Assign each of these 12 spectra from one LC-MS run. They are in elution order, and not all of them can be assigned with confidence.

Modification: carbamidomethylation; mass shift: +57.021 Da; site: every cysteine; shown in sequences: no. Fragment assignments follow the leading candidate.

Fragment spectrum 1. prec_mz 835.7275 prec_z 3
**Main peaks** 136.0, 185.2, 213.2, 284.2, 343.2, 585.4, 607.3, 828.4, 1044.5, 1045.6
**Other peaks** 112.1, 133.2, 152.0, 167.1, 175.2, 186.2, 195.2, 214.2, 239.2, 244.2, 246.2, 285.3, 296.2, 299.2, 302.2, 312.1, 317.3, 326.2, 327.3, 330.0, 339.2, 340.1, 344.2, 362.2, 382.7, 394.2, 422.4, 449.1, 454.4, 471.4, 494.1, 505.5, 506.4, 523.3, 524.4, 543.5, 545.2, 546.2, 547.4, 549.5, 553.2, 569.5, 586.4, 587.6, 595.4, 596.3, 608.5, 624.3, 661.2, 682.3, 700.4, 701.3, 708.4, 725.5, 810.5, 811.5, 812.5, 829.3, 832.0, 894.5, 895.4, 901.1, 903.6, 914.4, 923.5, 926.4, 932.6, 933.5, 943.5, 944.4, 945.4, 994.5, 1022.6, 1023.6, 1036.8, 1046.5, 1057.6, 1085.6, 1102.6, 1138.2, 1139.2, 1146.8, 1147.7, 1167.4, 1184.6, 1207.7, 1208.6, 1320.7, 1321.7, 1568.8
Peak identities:
* 175.2 = y1 +R
* 246.2 = y2 +A
* 343.2 = y3 +P
* 471.4 = y4 +Q
* 585.4 = y5 +N
* 700.4 = y6 +D
* 828.4 = y7 +Q
* 943.5 = y8 +D
* 1044.5 = y9 +T
* 1207.7 = y10 +Y
* 1320.7 = y11 +L
* 903.6 = y15^2
* 1146.8 = y21^2
* 213.2 = b2 +LV
* 284.2 = b3 +A
* 1184.6 = b12
* 326.2 = y3-NH3
* 810.5 = y7-H2O
* 926.4 = y8-NH3
* 195.2 = b2-H2O
* 185.2 = a2
* 136.0 = imm. Y
* 586.4 = y5 M+1
* 701.3 = y6 M+1
* 829.3 = y7 M+1
* 944.4 = y8 M+1
* 1208.6 = y10 M+1
* 1321.7 = y11 M+1
Interpretation: LVAMGGIGHTSCLYTDQDNQPAR at M+1 - probable
Elemental formula: C104H166N32O36S2 | Protein: Bifunctional aldehyde-alcohol dehydrogenase AdhE (adhE, P0A9Q8) | Order taken from the database: L1-V2, M4-G8, H9-C12

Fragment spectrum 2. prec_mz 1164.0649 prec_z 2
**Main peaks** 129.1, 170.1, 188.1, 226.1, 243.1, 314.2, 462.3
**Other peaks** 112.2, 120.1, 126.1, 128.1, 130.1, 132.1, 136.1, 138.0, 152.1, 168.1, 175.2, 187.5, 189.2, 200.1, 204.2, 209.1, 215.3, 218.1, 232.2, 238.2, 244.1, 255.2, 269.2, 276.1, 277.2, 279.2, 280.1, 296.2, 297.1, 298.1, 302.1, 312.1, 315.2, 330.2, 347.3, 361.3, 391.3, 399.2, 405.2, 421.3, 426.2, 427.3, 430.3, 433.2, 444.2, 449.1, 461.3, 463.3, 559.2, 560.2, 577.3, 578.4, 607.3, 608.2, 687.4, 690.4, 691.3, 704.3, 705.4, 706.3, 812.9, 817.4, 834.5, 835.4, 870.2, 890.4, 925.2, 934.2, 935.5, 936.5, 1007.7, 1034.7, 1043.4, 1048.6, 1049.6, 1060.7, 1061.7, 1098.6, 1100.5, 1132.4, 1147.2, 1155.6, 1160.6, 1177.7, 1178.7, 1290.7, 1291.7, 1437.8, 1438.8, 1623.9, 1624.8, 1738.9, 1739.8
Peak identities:
* 175.2 = y1 +R
* 232.2 = y2 +G
* 361.3 = y3 +E
* 462.3 = y4 +T
* 577.3 = y5 +D
* 705.4 = y6 +K
* 834.5 = y7 +E
* 935.5 = y8 +T
* 1048.6 = y9 +I
* 1177.7 = y10 +E
* 1290.7 = y11 +I
* 1437.8 = y12 +F
* 1623.9 = y14 +GE
* 1738.9 = y15 +N(+0.98)
* 934.2 = y16^2 +K
* 1007.7 = y17^2 +F
* 243.1 = b2 +NQ
* 314.2 = b3 +A
* 461.3 = b4 +F
* 704.3 = b6 +KN(+0.98)
* 890.4 = b8 +GE
* 559.2 = y5-H2O
* 560.2 = y5-NH3
* 817.4 = y7-NH3
* 1160.6 = y10-NH3
* 226.1 = b2-NH3
* 296.2 = b3-H2O
* 297.1 = b3-NH3
* 433.2 = a4
* 444.2 = b4-NH3 or y4-H2O
* 120.1 = imm. F
* 463.3 = y4 M+1
* 578.4 = y5 M+1
* 706.3 = y6 M+1
* 835.4 = y7 M+1
* 936.5 = y8 M+1
* 1049.6 = y9 M+1
* 1178.7 = y10 M+1
* 1291.7 = y11 M+1
* 1438.8 = y12 M+1
* 1624.8 = y14 M+1
* 1739.8 = y15 M+1
Interpretation: NQAFKN(+0.98)GEFIEITEKDTEGR - confident
Elemental formula: C100H155N27O37 | Protein: Alkyl hydroperoxide reductase C (ahpC, P0AE10) | Order taken from the database: N1-Q2, G7-E8

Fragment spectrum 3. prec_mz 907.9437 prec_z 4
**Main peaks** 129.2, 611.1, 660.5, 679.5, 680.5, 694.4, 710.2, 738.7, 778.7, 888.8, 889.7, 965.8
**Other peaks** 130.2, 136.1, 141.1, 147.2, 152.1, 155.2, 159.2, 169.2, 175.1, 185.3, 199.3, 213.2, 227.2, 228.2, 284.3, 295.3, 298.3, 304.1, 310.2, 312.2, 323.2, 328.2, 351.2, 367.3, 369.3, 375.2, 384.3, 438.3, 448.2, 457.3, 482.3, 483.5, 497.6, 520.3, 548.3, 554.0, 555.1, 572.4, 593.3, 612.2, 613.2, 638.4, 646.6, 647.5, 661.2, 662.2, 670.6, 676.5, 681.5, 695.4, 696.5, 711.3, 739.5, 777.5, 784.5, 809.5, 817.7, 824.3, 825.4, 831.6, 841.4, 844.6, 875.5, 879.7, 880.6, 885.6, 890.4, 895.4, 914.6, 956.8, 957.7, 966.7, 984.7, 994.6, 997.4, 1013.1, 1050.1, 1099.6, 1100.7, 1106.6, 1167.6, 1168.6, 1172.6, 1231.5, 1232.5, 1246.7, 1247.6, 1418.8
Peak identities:
* 147.2 = y1 +K
* 310.2 = y2 +Y
* 367.3 = y3 +G
* 482.3 = y4 +D
* 694.4 = y6 +PD
* 825.4 = y7 +M
* 997.4 = y9 +GD
* 1231.5 = y11 +SM(+15.99)
* 227.2 = b2 +II
* 298.3 = b3 +A
* 497.6 = b9^2
* 1106.6 = b10 +L
* 554.0 = b10^2
* 611.1 = b11^2 +N
* 660.5 = b12^2 +V
* 1418.8 = b13 +V
* 710.2 = b13^2
* 738.7 = b14^2 +G
* 831.6 = b15^2 +W
* 888.8 = b16^2 +N
* 965.8 = b18^2 +PG
* 129.2 = y1-H2O
* 199.3 = a2 or b4^2
* 136.1 = imm. Y
* 159.2 = imm. W
* 695.4 = y6 M+1
* 1232.5 = y11 M+1
Interpretation: IIAVGHQHHLNVVGWNPGPALSVSM(+15.99)GDMPDDGYK at M+1 - possible / IIAVGHQHHLNVVGWN(+0.98)PGPALSVSM(+15.99)GDMPDDGYK - unlikely / IIAVGHQHHLNVVGWN(+0.98)PGPALSVSMGDM(+15.99)PDDGYK - unlikely

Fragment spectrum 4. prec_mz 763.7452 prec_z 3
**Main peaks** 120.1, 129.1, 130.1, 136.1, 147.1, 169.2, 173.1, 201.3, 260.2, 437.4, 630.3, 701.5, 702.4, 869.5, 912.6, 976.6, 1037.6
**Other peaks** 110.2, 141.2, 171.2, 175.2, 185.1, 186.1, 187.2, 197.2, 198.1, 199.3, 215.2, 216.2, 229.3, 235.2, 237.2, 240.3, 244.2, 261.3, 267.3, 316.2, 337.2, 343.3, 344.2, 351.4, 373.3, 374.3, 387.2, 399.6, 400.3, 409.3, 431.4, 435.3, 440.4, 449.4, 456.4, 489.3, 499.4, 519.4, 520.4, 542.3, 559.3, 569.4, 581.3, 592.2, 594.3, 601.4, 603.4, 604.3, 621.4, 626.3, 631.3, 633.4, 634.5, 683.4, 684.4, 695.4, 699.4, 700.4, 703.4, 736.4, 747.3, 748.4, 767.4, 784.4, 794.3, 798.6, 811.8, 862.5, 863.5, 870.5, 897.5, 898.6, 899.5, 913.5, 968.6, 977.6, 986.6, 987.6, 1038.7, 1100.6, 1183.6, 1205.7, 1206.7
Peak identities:
* 147.1 = y1 +K
* 260.2 = y2 +L
* 601.4 = y5 +NIN
* 569.4 = y10^2
* 215.2 = b2 +N(+0.98)V
* 316.2 = b3 +T
* 1037.6 = b9
* 519.4 = b9^2
* 626.3 = b11^2 +DV
* 129.1 = y1-H2O
* 197.2 = b2-H2O
* 701.5 = b13-H2O^2
* 187.2 = a2
* 120.1 = imm. F
* 136.1 = imm. Y
Interpretation: N(+0.98)VTFTYPGRDVPALRNINLK - probable
Elemental formula: C103H165N29O30 | Protein: ATP-dependent lipid A-core flippase (msbA, P60753) | Order taken from the database: N1-V2, F4-R9, P12-R15, N16-N18

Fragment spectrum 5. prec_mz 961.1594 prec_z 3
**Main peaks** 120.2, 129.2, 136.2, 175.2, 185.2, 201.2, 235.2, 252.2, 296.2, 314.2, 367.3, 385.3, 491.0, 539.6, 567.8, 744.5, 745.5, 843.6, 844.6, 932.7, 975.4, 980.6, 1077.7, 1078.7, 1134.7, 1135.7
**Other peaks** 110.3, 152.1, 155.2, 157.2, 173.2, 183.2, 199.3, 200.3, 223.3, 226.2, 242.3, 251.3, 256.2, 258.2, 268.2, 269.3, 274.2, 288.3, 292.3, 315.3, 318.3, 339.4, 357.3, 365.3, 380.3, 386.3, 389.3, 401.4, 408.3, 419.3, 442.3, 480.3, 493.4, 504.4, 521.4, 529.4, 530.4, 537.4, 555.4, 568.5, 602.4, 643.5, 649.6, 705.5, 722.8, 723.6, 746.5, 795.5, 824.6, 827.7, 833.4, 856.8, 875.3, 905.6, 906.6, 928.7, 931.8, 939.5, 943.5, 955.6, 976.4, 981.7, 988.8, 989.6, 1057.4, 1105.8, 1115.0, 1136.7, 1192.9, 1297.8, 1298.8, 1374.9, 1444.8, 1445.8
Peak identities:
* 175.2 = y1 +R
* 288.3 = y2 +I
* 401.4 = y3 +I
* 529.4 = y4 +Q
* 643.5 = y5 +N
* 744.5 = y6 +T
* 843.6 = y7 +V
* 980.6 = y8 +H
* 491.0 = y8^2
* 1077.7 = y9 +P
* 539.6 = y9^2
* 1134.7 = y10 +G
* 1297.8 = y11 +Y
* 649.6 = y11^2
* 1444.8 = y12 +F
* 988.8 = y17^2
* 1057.4 = y18^2 +H
* 314.2 = b3 +EAL
* 385.3 = b4 +A
* 555.4 = b6 +LG
* 905.6 = b9 +VNH
* 157.2 = y1-H2O
* 296.2 = b3-H2O
* 367.3 = b4-H2O
* 173.2 = a2
* 357.3 = a4
* 201.2 = b2 or y3^2
* 110.3 = imm. H
* 120.2 = imm. F
* 136.2 = imm. Y
* 745.5 = y6 M+1
* 844.6 = y7 M+1
* 981.7 = y8 M+1
* 1078.7 = y9 M+1
* 1135.7 = y10 M+1
* 1298.8 = y11 M+1
* 1445.8 = y12 M+1
Interpretation: EALALGVNHIDTSDFYGPHVTNQIIR at M+1 - possible / EALALGVN(+0.98)HIDTSDFYGPHVTNQIIR - unlikely

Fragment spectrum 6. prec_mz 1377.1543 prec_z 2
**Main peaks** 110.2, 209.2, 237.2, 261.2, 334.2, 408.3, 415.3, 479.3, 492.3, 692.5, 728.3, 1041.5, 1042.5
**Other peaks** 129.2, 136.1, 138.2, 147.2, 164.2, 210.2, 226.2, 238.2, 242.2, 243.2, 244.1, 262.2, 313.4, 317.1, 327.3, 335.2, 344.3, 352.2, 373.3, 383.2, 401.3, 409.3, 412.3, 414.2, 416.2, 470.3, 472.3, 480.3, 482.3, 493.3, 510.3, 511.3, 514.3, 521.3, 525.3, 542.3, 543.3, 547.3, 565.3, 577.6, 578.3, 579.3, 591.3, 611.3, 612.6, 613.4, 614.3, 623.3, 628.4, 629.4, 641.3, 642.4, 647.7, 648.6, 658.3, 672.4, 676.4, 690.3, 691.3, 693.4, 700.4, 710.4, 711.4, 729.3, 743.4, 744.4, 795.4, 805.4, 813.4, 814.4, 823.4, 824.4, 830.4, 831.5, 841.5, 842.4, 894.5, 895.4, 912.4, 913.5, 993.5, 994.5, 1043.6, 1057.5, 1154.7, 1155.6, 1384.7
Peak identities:
* 147.2 = y1 +K
* 261.2 = y2 +N
* 408.3 = y3 +M(+15.99)
* 479.3 = y4 +A
* 578.3 = y5 +V
* 692.5 = y6 +N
* 1057.5 = y9 +YSD
* 237.2 = b2 +HV
* 352.2 = b3 +N(+0.98)
* 409.3 = b4 +G
* 510.3 = b5 +T
* 641.3 = b6 +M
* 728.3 = b7 +S
* 841.5 = b8 +L
* 912.4 = b9 +A
* 1041.5 = b10 +E
* 1154.7 = b11 +L
* 129.2 = y1-H2O
* 244.1 = y2-NH3
* 334.2 = b3-H2O
* 492.3 = b5-H2O
* 623.3 = b6-H2O
* 710.4 = b7-H2O
* 823.4 = b8-H2O
* 209.2 = a2
* 482.3 = a5
* 700.4 = a7
* 813.4 = a8
* 894.5 = y8 or b9-H2O
* 136.1 = imm. Y
* 511.3 = b5 M+1
* 642.4 = b6 M+1
* 693.4 = y6 M+1
* 729.3 = b7 M+1
* 842.4 = b8 M+1
* 913.5 = b9 M+1
* 1042.5 = b10 M+1
Interpretation: HVN(+0.98)GTMSLAELSAAALQYSDNVAM(+15.99)NK at M+1 - possible

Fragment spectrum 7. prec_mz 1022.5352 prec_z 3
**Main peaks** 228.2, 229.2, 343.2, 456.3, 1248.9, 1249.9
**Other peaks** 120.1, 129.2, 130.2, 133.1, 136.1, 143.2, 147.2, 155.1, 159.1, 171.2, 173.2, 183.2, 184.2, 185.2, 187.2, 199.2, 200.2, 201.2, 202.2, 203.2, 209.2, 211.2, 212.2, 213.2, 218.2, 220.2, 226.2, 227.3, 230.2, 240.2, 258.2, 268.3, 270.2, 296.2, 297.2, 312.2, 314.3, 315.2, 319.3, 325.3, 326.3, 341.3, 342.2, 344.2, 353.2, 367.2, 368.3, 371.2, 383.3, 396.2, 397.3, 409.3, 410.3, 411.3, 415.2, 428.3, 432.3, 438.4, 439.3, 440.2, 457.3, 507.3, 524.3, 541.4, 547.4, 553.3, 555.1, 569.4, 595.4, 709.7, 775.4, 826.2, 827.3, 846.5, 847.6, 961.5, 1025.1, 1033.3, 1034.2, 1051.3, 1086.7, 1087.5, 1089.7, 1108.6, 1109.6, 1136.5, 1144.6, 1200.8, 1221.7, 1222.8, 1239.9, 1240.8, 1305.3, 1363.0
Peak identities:
* 147.2 = y1 +K
* 218.2 = y2 +A
* 319.3 = y3 +T
* 432.3 = y4 +I
* 547.4 = y5 +D
* 775.4 = y7 +NN
* 846.5 = y8 +A
* 961.5 = y9 +D
* 1051.3 = y20^2
* 1086.7 = y21^2 +A
* 1248.9 = y25^2
* 1305.3 = y26^2 +I
* 228.2 = b2 +IN
* 341.3 = b3 +L
* 171.2 = b3^2
* 456.3 = b4 +D
* 569.4 = b5 +I
* 129.2 = y1-H2O
* 1144.6 = y11-NH3
* 1239.9 = y25-H2O^2
* 211.2 = b2-NH3
* 439.3 = b4-NH3
* 428.3 = a4
* 541.4 = a5
* 200.2 = a2 or y2-H2O
* 457.3 = b4 M+1
* 847.6 = y8 M+1
Interpretation: INLDIPGAVAQALREDLGGTVDANNDITAK at M+1 - likely / INLDIPGAVAQ(+0.98)ALREDLGGTVDANNDITAK - unlikely
Deamidation and a 13C precursor both add about 1 Da.
Protein: Nicotinate-nucleotide pyrophosphorylase [carboxylating] (nadC, P30011)

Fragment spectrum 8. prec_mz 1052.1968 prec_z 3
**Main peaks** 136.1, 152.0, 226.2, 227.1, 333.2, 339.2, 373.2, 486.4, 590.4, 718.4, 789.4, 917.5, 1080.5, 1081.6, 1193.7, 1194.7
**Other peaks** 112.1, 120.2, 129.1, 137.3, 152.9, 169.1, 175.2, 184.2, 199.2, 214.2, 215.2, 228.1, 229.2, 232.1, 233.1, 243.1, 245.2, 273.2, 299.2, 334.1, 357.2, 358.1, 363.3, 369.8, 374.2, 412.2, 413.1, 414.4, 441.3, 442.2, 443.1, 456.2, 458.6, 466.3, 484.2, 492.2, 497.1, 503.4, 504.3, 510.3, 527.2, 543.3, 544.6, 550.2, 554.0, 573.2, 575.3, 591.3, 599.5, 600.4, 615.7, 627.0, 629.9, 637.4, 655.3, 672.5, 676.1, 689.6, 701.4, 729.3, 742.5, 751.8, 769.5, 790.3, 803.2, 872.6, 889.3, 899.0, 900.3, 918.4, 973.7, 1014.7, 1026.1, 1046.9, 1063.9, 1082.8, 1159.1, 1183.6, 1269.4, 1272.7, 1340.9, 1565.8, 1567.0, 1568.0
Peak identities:
* 175.2 = y1 +R
* 232.1 = y2 +G
* 333.2 = y3 +T
* 503.4 = y5 +GL
* 590.4 = y6 +S
* 718.4 = y7 +Q
* 789.4 = y8 +A
* 1080.5 = y10 +YQ
* 1193.7 = y11 +I
* 1340.9 = y12 +F
* 1565.8 = y14 +PQ
* 243.1 = b2 +EL
* 357.2 = b3 +N
* 1272.7 = b11
* 1183.6 = b20^2
* 214.2 = y2-H2O
* 339.2 = b3-H2O
* 527.2 = b5-H2O
* 655.3 = b6-H2O
* 701.4 = y7-NH3 or b12^2
* 917.5 = y9 or b8
* 120.2 = imm. F
* 136.1 = imm. Y
* 790.3 = y8 M+1
* 1081.6 = y10 M+1
* 1194.7 = y11 M+1
* 1567.0 = y14 M+1
Interpretation: ELNSTQPFQ(+0.98)LLETSPQFIYQAQSGLTGR - possible / ELNSTQ(+0.98)PFQLLETSPQFIYQAQSGLTGR - unlikely
Localization is not certain.
Protein: Membrane protein insertase YidC (yidC, P65625)

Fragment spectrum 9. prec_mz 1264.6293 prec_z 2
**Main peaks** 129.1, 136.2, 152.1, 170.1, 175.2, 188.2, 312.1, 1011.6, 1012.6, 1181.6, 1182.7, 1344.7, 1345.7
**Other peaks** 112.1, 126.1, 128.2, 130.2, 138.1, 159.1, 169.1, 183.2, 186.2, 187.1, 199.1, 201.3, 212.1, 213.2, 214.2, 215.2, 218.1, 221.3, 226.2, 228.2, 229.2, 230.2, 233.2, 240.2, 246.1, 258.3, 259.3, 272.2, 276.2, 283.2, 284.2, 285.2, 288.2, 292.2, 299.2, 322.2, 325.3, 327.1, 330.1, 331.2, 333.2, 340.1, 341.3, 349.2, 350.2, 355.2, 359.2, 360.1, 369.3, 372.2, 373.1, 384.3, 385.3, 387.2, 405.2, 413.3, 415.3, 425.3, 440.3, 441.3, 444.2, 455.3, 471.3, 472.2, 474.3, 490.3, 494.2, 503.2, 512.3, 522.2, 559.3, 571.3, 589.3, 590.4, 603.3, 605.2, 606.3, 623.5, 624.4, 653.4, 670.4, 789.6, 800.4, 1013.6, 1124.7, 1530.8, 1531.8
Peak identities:
* 175.2 = y1 +R
* 276.2 = y2 +T
* 490.3 = y4 +TI
* 653.4 = y5 +Y
* 800.4 = y6 +F
* 1011.6 = y8 +PN
* 1124.7 = y9 +L
* 1181.6 = y10 +G
* 1344.7 = y11 +Y
* 1530.8 = y12 +W
* 229.2 = b2 +LD
* 385.3 = b4 +VG
* 201.3 = a2
* 136.2 = imm. Y
* 159.1 = imm. W
* 1012.6 = y8 M+1
* 1182.7 = y10 M+1
* 1345.7 = y11 M+1
* 1531.8 = y12 M+1
Interpretation: LDVGTGYQYWYGLPNFYTITR at M+1 - confident
Elemental formula: C121H167N27O33 | Protein: Membrane-bound lytic murein transglycosylase B (mltB, P41052) | Order taken from the database: L1-D2, V3-G4, T5-Y9, P14-N15, T18-I19

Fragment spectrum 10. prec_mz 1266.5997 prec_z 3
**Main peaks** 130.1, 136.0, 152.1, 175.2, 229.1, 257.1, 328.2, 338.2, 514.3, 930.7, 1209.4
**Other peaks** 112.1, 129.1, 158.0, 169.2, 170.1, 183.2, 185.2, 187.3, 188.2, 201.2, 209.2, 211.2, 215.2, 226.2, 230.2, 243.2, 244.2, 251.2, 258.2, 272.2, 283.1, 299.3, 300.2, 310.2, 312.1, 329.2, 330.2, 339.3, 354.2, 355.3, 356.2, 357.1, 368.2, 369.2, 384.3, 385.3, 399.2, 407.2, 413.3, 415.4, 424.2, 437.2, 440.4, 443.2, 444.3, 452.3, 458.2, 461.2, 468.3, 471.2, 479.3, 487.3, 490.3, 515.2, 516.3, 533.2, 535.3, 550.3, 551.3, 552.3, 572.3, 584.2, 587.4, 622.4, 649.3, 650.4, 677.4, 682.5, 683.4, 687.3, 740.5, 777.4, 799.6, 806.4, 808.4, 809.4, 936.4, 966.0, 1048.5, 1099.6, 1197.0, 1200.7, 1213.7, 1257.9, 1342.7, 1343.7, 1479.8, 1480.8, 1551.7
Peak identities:
* 175.2 = y1 +R
* 437.2 = y3 +YV
* 551.3 = y4 +N
* 622.4 = y5 +A
* 808.4 = y6 +W
* 936.4 = y7 +Q
* 1099.6 = y8 +Y
* 550.3 = y8^2
* 1213.7 = y9 +N
* 1342.7 = y10 +E
* 1479.8 = y11 +H
* 740.5 = y11^2
* 930.7 = y15^2
* 966.0 = y16^2 +A
* 1197.0 = y20^2
* 257.1 = b2 +(+26.02)-VM
* 328.2 = b3 +A
* 399.2 = b4 +A
* 514.3 = b5 +D
* 677.4 = b6 +Y
* 806.4 = b7 +E
* 1048.5 = b9 +NQ
* 310.2 = b3-H2O
* 229.1 = a2
* 300.2 = a3
* 649.3 = a6
* 136.0 = imm. Y
* 515.2 = b5 M+1
* 809.4 = y6 M+1
* 1343.7 = y10 M+1
* 1480.8 = y11 M+1
Interpretation: (+26.02)-VMAADYENQLDEFSLDAPIVAHENYQWANYVR - probable
Protein: Galactokinase (galK, P0A6T4) | Order taken from the database: V1-M2, N8-Q9, L10-E12, F13-D16, P18-A21, Y30-V31

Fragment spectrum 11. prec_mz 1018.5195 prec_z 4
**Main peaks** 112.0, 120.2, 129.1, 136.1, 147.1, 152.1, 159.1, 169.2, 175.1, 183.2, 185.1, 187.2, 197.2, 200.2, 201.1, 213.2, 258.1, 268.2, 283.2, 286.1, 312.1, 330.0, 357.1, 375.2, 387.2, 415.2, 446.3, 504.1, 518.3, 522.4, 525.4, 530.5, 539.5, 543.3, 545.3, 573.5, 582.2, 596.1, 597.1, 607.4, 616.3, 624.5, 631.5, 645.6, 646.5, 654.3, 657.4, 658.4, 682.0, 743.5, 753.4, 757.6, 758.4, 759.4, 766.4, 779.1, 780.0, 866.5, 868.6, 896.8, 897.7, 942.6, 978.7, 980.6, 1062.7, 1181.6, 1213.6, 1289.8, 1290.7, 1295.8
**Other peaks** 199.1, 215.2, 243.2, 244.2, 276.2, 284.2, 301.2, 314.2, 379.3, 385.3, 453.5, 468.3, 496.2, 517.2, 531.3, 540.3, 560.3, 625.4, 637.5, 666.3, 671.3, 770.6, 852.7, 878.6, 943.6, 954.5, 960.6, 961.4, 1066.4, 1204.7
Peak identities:
* 147.1 = y1 +K
* 276.2 = y2 +E
* 375.2 = y3 +V
* 522.4 = y4 +F
* 753.4 = y6 +CA
* 866.5 = y7 +I
* 1066.4 = y9 +AE
* 1181.6 = y10 +D
* 942.6 = y17^2
* 525.4 = b5
* 453.5 = b9^2
* 504.1 = b10^2 +T
* 539.5 = b11^2 +A
* 596.1 = b12^2 +L
* 1289.8 = b13 +V
* 645.6 = b13^2
* 743.5 = b15^2 +PV
* 779.1 = b16^2 +A
* 852.7 = b17^2 +F
* 980.6 = b20^2 +QAG
* 654.3 = b20^3
* 129.1 = y1-H2O
* 200.2 = a2
* 120.2 = imm. F
* 1290.7 = b13 M+1
Interpretation: KVAILN(+0.98)GAHTALVPVAFQAGLDTVGEAMNDAEICAFVEK - probable
Elemental formula: C180H288N46O57S2 | Protein: Altronate oxidoreductase (uxaB, P0A6L8) | Order taken from the database: K1-L5, N6-H9, P14-V15, Q18-G20, L21-D22, T23-N29, A31-E32, C34-A35

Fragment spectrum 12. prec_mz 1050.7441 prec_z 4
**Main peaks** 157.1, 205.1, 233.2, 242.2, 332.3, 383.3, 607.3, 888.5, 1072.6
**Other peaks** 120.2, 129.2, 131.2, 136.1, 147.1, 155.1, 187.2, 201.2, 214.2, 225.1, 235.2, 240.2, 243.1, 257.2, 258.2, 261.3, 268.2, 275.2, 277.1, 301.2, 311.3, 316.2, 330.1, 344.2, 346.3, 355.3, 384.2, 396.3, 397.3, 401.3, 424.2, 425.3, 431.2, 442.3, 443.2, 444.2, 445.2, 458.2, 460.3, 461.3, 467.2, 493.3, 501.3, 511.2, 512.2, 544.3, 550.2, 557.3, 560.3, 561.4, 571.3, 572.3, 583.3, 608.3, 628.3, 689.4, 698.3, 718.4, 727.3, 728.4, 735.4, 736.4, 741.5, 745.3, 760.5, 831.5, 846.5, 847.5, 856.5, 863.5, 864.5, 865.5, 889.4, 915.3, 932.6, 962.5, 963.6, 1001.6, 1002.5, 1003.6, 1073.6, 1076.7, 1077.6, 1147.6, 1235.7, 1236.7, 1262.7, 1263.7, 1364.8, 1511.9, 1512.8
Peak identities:
* 147.1 = y1 +K
* 275.2 = y2 +Q
* 346.3 = y3 +A
* 460.3 = y4 +N
* 607.3 = y5 +F
* 735.4 = y6 +Q
* 863.5 = y7 +Q
* 962.5 = y8 +V
* 1076.7 = y9 +N
* 1147.6 = y10 +A
* 1262.7 = y11 +D
* 233.2 = b2 +TM
* 396.3 = b3 +Y
* 467.2 = b4 +A
* 257.2 = y2-H2O
* 442.3 = y4-H2O
* 718.4 = y6-NH3
* 550.2 = b5-H2O
* 205.1 = a2
* 120.2 = imm. F
* 136.1 = imm. Y
* 608.3 = y5 M+1
* 736.4 = y6 M+1
* 864.5 = y7 M+1
* 1077.6 = y9 M+1
* 1263.7 = y11 M+1
Interpretation: TMYATLEEAIDAAREEFLADNPGIDAEDANVQQFNAQK at M+1 - likely / TMYATLEEAIDAAREEFLADN(+0.98)PGIDAEDANVQQFNAQK - unlikely

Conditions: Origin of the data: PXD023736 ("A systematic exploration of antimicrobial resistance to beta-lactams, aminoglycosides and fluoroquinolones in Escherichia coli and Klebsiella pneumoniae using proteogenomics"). Sample source (organism): Escherichia coli. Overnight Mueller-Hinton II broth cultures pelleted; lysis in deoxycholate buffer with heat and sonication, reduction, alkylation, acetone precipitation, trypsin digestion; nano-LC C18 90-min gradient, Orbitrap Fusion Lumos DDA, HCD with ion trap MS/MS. Conditions of this sample: material: cell pellet; medium: Mueller-Hinton II broth; time: overnight culture. The digestion used trypsin. Peptides were fragmented with HCD and the spectra were recorded on Orbitrap Fusion Lumos. Low-resolution MS/MS; allow 0.5 m/z on fragment masses.